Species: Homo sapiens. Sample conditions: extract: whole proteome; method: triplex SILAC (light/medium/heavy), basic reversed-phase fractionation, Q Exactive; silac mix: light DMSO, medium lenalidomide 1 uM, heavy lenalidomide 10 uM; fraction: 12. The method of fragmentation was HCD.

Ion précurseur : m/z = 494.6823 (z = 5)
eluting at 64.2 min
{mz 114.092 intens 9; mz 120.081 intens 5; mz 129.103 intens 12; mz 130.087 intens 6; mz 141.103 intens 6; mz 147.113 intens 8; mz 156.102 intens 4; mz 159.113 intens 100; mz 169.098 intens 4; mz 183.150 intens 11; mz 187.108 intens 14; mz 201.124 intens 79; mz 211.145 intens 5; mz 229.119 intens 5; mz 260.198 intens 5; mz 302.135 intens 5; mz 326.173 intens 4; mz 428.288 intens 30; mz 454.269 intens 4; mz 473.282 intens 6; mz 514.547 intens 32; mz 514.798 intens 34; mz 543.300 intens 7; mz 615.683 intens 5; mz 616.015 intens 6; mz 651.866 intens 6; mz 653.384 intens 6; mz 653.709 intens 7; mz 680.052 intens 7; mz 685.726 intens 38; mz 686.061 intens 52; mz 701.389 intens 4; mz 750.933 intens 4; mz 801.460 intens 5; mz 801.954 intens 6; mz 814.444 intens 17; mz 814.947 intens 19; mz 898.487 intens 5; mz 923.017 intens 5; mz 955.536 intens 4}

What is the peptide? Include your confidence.
#1 SVDIPLDKTVVNKDVFRDPALK, almost certain

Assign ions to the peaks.
147.11 y1; 260.20 y2; 428.29 y4; 473.28 y8^2+; 651.87 y11^2+; 701.39 y12^2+; 750.93 y13^2+; 801.46 y14^2+; 923.02 y16^2+; 615.68 y16^3+; 653.38 y17^3+; 685.73 y18^3+; 187.11 b2; 302.14 b3; 129.10 y1-H2O; 130.09 y1-NH3; 169.10 b2-H2O; 955.54 b17-NH3^2+; 159.11 a2; 183.15 int(IP-CO); 201.12 int(TV); 211.15 int(IP); 229.12 int(DI); 326.17 int(DIP); 454.27 int(PLDK); 120.08 Imm-F; 616.02 y16^3+ 13C; 686.06 y18^3+ 13C

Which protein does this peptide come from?
Large ribosomal subunit protein eL27 (RPL27, P61353), residues 86 to 107.

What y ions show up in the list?
y1, y2, y4, y8, y11, y12, y13, y14, y16, y17 and y18.